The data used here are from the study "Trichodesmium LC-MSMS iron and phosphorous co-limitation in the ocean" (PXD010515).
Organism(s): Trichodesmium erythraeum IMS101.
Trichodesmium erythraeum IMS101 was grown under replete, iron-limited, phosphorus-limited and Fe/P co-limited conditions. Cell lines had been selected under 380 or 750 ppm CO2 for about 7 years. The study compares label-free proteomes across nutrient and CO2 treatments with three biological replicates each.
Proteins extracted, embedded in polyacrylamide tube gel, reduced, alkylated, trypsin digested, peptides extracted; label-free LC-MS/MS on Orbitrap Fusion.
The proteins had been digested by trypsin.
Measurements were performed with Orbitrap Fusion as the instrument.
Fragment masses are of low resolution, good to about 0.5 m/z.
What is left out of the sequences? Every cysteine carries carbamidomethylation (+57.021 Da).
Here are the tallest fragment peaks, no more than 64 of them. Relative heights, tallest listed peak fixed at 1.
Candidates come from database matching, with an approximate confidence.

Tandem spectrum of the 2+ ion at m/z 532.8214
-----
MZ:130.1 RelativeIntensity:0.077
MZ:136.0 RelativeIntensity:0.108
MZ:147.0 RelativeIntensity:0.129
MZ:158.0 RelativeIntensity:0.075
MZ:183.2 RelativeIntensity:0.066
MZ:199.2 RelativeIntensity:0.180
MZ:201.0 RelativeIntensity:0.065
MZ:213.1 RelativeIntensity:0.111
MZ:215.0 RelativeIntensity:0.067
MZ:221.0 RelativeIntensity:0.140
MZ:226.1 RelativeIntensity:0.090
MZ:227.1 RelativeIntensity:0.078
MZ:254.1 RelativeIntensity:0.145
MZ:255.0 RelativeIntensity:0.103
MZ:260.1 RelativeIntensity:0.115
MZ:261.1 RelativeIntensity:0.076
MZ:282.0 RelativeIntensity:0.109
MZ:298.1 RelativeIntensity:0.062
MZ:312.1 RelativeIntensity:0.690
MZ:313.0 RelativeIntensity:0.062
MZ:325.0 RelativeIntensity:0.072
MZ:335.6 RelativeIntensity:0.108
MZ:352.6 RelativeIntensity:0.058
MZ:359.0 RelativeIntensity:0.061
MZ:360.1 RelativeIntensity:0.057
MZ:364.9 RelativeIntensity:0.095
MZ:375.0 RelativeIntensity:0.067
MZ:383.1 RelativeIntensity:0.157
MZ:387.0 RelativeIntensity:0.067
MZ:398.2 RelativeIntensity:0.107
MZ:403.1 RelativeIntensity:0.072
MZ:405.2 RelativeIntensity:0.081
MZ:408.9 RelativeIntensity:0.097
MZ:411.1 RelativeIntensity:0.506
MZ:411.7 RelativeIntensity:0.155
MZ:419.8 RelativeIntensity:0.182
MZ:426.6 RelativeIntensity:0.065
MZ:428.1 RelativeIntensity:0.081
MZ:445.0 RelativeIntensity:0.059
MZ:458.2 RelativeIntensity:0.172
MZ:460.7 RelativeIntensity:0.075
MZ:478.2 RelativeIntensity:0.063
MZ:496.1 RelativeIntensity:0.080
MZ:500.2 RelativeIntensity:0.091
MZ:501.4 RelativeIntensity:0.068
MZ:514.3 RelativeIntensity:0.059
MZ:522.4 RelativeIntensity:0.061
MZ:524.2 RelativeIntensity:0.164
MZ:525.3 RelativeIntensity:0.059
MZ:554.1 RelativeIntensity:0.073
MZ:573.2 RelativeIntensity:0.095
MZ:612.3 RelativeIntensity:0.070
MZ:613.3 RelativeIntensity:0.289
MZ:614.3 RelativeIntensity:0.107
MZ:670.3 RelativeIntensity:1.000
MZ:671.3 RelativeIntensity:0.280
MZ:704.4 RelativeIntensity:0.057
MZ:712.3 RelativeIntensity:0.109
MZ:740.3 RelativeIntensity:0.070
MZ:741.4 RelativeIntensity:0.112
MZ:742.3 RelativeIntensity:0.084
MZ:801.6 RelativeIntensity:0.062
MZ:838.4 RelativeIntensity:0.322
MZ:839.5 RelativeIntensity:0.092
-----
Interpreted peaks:
670.3	y6
671.3	y6+i
458.2	y4
254.1	a3
147.0	y1
260.1	y2
282.0	b3
335.6	y6^2
573.2	y5
130.1	y1-17
359.0	y3
Leading candidate: (-17.03)-QGIIPDVVIK [99%]
Molecular formula: C50H85N11O14 | Monoisotopic mass: 1063.6277 Da | Intensity explained: 27% | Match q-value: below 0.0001 | Protein match: Carboxyl-terminal-processing protease (Tery_1138, Q116S4) | Location: 369-378 | Residues whose order the peaks leave open: Q1-I3